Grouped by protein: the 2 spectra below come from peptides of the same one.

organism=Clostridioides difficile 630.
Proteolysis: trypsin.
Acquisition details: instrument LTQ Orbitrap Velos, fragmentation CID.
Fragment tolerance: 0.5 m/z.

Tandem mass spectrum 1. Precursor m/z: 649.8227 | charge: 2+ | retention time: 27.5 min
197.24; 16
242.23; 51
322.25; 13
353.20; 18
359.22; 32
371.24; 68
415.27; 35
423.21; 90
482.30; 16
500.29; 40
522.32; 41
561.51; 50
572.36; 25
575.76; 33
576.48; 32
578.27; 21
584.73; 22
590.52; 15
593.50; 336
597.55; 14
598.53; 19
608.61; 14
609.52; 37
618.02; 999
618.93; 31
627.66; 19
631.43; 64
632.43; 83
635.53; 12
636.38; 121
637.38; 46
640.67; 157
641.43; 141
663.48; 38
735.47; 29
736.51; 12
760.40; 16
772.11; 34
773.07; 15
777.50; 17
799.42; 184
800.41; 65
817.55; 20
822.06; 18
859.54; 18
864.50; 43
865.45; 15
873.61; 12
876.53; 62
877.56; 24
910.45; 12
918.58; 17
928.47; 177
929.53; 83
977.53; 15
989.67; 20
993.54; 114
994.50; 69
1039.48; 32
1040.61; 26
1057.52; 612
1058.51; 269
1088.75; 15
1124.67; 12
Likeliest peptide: IKEEYNVTM[Oxidation]R
Conf.: secure
Peak annotations: 242.23 -> b2 | 371.24 -> b3 | 423.21 -> y3 | 500.29 -> b4 | 522.32 -> y4 | 593.50 -> y9(2+) | 636.38 -> y5 | 637.38 -> y5 iso1 | 640.67 -> p-18(2+) | 663.48 -> b5 | 799.42 -> y6 | 800.41 -> y6 iso1 | 876.53 -> b7 | 877.56 -> b7 iso1 | 928.47 -> y7 | 929.53 -> y7 iso1 | 977.53 -> b8 | 1039.48 -> y8-18 | 1040.61 -> y8-18 iso1 | 1057.52 -> y8 | 1058.51 -> y8 iso1

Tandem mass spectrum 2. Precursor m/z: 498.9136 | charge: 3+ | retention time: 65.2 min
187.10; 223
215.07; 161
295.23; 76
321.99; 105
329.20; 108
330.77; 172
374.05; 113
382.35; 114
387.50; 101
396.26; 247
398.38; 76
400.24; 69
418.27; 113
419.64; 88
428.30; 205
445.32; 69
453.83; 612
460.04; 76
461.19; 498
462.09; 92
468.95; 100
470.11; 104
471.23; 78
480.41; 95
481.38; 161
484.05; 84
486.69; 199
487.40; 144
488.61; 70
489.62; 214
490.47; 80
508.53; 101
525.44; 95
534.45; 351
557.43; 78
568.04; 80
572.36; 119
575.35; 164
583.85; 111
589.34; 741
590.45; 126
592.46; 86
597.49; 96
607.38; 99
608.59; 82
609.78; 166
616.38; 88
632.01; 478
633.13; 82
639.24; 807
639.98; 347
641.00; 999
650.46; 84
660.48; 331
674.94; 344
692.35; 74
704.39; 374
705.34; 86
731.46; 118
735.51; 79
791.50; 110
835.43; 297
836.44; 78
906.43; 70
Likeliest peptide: DVNVFEMAQSQVK
Conf.: secure
Peak annotations: 215.07 -> b2 | 295.23 -> y5(2+) | 329.20 -> b3 | 330.77 -> y6(2+) | 396.26 -> y7(2+) | 400.24 -> a4 | 418.27 -> b7(2+) | 428.30 -> b4 | 453.83 -> b8(2+) | 461.19 -> y4 or y8(2+) | 534.45 -> y9(2+) | 557.43 -> b5-18 | 572.36 -> y5-17 | 575.35 -> b5 | 583.85 -> y10(2+) | 589.34 -> y5 | 590.45 -> y5 iso1 | 616.38 -> b11-18(2+) | 632.01 -> y11-18(2+) | 641.00 -> y11(2+) | 660.48 -> y6 | 674.94 -> b12(2+) | 704.39 -> b6 | 705.34 -> b6 iso1 | 791.50 -> y7 | 835.43 -> b7 | 836.44 -> b7 iso1 | 906.43 -> b8

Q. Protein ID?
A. NAD-specific glutamate dehydrogenase (gluD, P27346).

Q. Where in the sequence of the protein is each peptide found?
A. DVNVFEMAQSQVK (5-17), IKEEYNVTMR (391-400).

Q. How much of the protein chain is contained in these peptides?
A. Covered: 23 of 421 residues = 5%.